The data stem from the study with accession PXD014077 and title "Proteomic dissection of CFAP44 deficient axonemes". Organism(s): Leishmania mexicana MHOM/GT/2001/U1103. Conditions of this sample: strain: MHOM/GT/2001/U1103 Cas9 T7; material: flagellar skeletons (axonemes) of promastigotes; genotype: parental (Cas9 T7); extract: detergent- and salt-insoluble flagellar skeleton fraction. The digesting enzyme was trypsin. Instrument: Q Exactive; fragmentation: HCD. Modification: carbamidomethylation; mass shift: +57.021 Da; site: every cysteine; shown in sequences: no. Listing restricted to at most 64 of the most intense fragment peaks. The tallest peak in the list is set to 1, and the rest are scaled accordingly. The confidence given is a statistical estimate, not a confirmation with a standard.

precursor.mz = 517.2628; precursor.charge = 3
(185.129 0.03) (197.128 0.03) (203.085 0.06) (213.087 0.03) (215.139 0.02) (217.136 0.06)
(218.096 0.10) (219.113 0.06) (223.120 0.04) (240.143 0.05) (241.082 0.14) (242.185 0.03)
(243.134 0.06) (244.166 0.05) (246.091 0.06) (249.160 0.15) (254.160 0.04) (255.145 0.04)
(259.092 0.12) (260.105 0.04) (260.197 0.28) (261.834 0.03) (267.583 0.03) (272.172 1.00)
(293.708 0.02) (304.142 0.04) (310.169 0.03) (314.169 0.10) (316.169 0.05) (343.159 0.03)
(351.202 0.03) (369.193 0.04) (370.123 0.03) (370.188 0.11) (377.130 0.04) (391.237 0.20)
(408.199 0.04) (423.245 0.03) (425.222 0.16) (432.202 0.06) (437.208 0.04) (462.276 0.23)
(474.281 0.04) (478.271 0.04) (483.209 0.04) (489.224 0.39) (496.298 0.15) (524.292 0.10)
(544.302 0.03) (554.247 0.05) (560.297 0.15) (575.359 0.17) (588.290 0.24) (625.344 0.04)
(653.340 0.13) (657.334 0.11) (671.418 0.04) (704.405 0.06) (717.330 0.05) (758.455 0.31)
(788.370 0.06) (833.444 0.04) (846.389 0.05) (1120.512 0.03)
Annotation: y2 (260.20), y3 (391.24), y4 (462.28), y5 (575.36), y6 (704.41), y7 (833.44), b2 (304.14), b3 (432.20), b4 (489.22), b5 (588.29), b6 (717.33), b7 (846.39), y2-H2O (242.19), b2-CH4SO (240.14), b5-CH4SO (524.29), b6-CH4SO (653.34), a5 (560.30), int ELA (314.17), int LAM (316.17)
Peptide: M[Oxidation]RQGVEEELAMLK, probability 0.99
Modified residues: oxidation on M1; Theoretical neutral mass: 1548.7640 Da; Precursor error: +1.7 ppm